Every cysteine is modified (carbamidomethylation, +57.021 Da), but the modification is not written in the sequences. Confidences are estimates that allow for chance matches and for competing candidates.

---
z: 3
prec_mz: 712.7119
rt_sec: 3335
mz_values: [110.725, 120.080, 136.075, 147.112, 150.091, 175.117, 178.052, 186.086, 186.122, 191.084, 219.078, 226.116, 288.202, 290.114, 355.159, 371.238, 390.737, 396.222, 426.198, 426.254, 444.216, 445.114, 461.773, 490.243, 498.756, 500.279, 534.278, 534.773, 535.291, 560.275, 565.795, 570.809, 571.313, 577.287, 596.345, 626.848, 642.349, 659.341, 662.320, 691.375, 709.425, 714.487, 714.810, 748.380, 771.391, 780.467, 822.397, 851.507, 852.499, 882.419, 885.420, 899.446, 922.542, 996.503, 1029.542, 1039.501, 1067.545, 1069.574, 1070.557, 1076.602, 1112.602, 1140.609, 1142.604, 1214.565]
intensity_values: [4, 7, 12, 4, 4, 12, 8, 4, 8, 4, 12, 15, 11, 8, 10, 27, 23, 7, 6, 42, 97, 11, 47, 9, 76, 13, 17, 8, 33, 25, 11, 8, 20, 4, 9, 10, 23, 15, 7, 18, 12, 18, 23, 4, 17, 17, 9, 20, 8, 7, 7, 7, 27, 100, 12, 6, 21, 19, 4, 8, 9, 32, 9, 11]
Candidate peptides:
1) VRPGSVLAAAM[+15.9949]APQEAAEPVR (prob. 99%)
PTMs: oxidation on M11
Elemental formula: C91H154N28O29S
Calculated monoisotopic mass: 2135.1157 Da
Precursor mass error: -0.9 ppm
Share of listed intensity explained: 67%
Bond coverage: 14 of 20
Protein match: G protein-regulated inducer of neurite outgrowth 1 (Gprin1, A0A8I6AJM0)
Protein positions: 797-817
Order not fixed by the main ion series: V1-V6, P19-V20
Peak labels:
175.117: y_1+
371.238: y_3+
186.122: y_3++
500.279: y_4+
571.313: y_5+
642.349: y_6+
771.391: y_7+
899.446: y_8+
996.503: y_9+
498.756: y_9++
1067.545: y_10+
534.278: y_10++
1214.565: y_11+
596.345: b_6+
709.425: b_7+
780.467: b_8+
390.737: b_8++
851.507: b_9+
426.254: b_9++
922.542: b_10+
461.773: b_10++
1069.574: b_11+
535.291: b_11++
1140.609: b_12+
570.809: b_12++
882.419: y_8-NH3+
490.243: y_9-NH3++
120.080: b_2-NH3++
691.375: prec-CH4SO+++
191.084: AM[+15.9949]-CO internal
219.078: AM[+15.9949] internal
226.116: PQ internal
290.114: AAM[+15.9949] internal
355.159: PQE internal
426.198: APQE internal

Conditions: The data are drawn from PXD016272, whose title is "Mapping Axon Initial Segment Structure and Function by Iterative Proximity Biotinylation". The sample was obtained from Rattus norvegicus. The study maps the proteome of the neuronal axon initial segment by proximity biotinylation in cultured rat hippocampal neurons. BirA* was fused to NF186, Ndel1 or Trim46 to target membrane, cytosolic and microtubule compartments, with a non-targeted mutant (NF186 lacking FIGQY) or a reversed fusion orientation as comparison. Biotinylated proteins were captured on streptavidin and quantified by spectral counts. Biotin-treated DIV14 neurons expressing BirA* fusions; streptavidin bead capture, on-bead reduction, alkylation and trypsin digestion, C18 ZipTip cleanup; nanoLC on 15-cm EasySpray C18, 90-min gradient, Q Exactive Plus data-dependent top-10 HCD, spectral counting. Sample conditions: strain: Sprague-Dawley; material: primary hippocampal neurons; extract: streptavidin pull-down of biotinylated proteins. Protease used: trypsin. The data were collected using HCD fragmentation.